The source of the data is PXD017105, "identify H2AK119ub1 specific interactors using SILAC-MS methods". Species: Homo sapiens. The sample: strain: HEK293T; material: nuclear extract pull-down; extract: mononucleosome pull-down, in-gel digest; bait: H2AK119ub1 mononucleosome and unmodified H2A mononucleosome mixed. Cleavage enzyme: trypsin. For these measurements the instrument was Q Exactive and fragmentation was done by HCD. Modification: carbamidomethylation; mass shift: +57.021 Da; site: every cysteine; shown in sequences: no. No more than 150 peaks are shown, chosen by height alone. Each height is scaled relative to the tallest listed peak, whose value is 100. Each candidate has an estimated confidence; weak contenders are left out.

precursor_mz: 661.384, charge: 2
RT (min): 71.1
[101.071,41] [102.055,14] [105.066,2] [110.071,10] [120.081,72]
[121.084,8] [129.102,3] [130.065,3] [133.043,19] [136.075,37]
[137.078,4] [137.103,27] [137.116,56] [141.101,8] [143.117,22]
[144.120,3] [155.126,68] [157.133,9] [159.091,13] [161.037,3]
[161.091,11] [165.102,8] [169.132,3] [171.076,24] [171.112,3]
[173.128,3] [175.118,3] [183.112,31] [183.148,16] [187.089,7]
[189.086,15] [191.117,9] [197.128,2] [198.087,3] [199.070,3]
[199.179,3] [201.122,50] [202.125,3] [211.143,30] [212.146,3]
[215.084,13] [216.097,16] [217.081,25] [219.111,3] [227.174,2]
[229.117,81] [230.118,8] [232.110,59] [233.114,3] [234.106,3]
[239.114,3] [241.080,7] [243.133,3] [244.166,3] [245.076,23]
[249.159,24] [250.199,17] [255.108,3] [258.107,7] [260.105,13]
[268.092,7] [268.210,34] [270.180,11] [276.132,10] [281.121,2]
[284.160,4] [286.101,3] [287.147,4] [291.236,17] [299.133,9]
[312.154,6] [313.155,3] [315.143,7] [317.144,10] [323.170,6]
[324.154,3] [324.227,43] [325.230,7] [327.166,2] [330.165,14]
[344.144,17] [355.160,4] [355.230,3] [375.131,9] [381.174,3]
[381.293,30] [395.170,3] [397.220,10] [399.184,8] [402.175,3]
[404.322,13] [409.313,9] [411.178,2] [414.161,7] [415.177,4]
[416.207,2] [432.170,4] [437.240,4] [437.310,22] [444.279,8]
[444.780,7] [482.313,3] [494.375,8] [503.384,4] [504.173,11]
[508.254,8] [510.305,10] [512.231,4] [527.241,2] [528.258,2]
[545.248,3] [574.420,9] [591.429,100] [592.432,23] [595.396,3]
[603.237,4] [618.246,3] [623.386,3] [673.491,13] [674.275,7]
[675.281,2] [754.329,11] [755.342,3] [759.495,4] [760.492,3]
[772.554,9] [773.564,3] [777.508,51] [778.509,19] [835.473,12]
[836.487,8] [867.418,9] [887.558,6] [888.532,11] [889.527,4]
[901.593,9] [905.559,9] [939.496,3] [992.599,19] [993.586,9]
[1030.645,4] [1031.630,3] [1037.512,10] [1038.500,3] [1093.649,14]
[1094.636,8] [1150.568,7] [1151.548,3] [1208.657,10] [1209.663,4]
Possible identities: {"LDTSQWPLLLK(+8)": "near certain, 99%"}
Formula: C56[13C]6H100N12[15N]2O17
Theoretical neutral mass: 1320.7533 Da
Backbone bonds with an ion: 9 of 10
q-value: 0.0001
Source protein: H/ACA ribonucleoprotein complex subunit DKC1 (DKC1, O60832)
Location: 47-57
Species: Homo sapiens
Measured neutral mass: 1320.753 Da
Order taken from the database: L1-D2
Fragment annotation:
101.07 immonium Q
137.12 y1-H2O
155.13 y1
159.09 immonium W
201.12 a2
202.13 a2 iso1
229.12 b2
230.12 b2 iso1
250.20 y2-H2O
268.21 y2
299.13 internal-TSQ-H2O
312.15 b3-H2O
313.16 b3-H2O iso1
317.14 internal-TSQ
324.23 internal-PLL
325.23 internal-PLL iso1
330.17 b3
381.29 y3
397.22 internal-WPL
399.18 b4-H2O
402.18 internal-SQW
432.17 internal-DTSQ
437.31 internal-PLLL
494.38 y4
510.31 internal-WPLL
527.24 b5-H2O
591.43 y5
592.43 y5 iso1
777.51 y6
778.51 y6 iso1
888.53 y7-NH3
905.56 y7
992.60 y8
1093.65 y9